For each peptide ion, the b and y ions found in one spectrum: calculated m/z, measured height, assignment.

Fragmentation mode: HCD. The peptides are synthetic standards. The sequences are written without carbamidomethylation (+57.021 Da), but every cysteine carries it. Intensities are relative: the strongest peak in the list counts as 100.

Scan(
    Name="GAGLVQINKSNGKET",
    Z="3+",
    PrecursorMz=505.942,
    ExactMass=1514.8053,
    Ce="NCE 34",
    peakList=[(120.066,20,"y1"),(129.066,100,"b2"),(186.087,77,"b3"),(249.108,11,"y2"),(299.171,37,"b4"),(377.203,10,"y3"),(382.201,10,"y7^2"),(398.240,23,"b5"),(434.225,15,"y4"),(439.222,15,"y8^2"),(495.764,29,"y9^2"),(526.298,1,"b6"),(548.267,12,"y5"),(559.794,35,"y10^2"),(609.328,56,"y11^2"),(635.299,25,"y6"),(665.870,5,"y12^2"),(694.381,29,"y13^2"),(763.394,17,"y7"),(877.437,37,"y8"),(990.521,35,"y9"),(1118.580,10,"y10"),(1217.648,2,"y11")]
)

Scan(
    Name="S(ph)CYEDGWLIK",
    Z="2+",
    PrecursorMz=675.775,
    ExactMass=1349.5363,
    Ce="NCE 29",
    peakList=[(147.113,49,"y1"),(260.197,39,"y2"),(328.036,14,"b2"),(373.281,21,"y3"),(491.100,9,"b3"),(559.360,11,"y4"),(616.382,22,"y5"),(731.409,41,"y6"),(860.451,100,"y7"),(1023.515,59,"y8")]
)

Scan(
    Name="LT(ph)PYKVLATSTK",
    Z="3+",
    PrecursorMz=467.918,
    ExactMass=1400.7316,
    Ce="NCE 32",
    peakList=[(147.113,44,"y1"),(248.160,28,"y2"),(295.105,30,"b2"),(335.193,33,"y3"),(424.266,9,"y8^2"),(436.240,56,"y4"),(505.798,17,"y9^2"),(507.277,100,"y5"),(554.324,70,"y10^2"),(620.361,99,"y6"),(719.430,69,"y7"),(847.525,76,"y8"),(1010.588,28,"y9"),(1107.641,5,"y10")]
)

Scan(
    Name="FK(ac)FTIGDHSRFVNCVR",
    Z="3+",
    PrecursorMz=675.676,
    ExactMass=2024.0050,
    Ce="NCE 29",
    peakList=[(175.119,2,"y1"),(318.181,21,"b2"),(465.250,4,"b3"),(587.799,17,"y9^2"),(645.312,2,"y10^2"),(673.823,16,"y11^2"),(730.365,10,"y12^2"),(780.889,33,"y13^2"),(854.423,100,"y14^2"),(939.476,8,"y15^2")]
)

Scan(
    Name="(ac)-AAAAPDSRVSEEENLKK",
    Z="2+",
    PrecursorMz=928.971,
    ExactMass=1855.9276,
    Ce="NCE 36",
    peakList=[(147.113,12,"y1"),(185.092,74,"b2"),(256.129,100,"b3"),(275.208,29,"y2"),(327.166,12,"b4"),(388.292,6,"y3"),(502.335,5,"y4"),(631.377,3,"y5"),(659.852,10,"y11^2"),(760.420,2,"y6"),(765.892,3,"y13^2"),(782.379,4,"b8"),(801.410,2,"y14^2"),(872.447,2,"y16^2"),(881.448,2,"b9"),(968.480,2,"b10"),(976.495,2,"y8"),(1097.522,6,"b11"),(1226.565,8,"b12"),(1318.696,6,"y11"),(1355.607,11,"b13"),(1469.650,18,"b14"),(1530.776,8,"y13"),(1582.734,5,"b15"),(1601.813,2,"y14"),(1710.829,1,"b16")]
)